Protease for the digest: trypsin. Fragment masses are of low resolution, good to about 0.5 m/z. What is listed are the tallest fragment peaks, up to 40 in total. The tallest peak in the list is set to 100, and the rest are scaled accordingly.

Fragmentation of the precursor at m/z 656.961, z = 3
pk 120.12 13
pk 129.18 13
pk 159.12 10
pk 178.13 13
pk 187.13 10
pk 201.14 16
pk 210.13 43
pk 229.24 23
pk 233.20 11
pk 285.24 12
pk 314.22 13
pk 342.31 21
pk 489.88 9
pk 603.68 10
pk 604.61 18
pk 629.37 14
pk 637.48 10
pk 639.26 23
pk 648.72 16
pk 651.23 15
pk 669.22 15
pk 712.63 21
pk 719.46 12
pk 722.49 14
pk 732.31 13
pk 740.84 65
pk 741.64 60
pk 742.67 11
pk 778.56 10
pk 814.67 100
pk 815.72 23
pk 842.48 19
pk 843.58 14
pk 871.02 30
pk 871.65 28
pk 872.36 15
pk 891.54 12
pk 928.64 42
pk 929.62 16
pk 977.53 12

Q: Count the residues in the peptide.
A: 17 residues in total.

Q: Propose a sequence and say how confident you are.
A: IDLFGSDDEEESEEAKR
Estimated confidence: very strong, 99%

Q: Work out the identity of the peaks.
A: 120.12 = imm. F | 201.14 = a(2) | 229.24 = b(2) | 285.24 = y(2)-H2O | 314.22 = a(3) | 342.31 = b(3) | 651.23 = p-H2O^3 | 669.22 = b(12)^2 or y(11)^2 | 712.63 = y(12)^2 | 719.46 = y(6) | 740.84 = y(13)^2 | 814.67 = y(14)^2 | 871.02 = y(15)^2 | 928.64 = y(16)^2 | 977.53 = y(8)

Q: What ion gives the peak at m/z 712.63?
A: Peak m/z 712.63 -> y(12)^2: the last 12 residues (SDDEEESEEAKR), charge 2+.

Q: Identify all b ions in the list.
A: b2 and b3.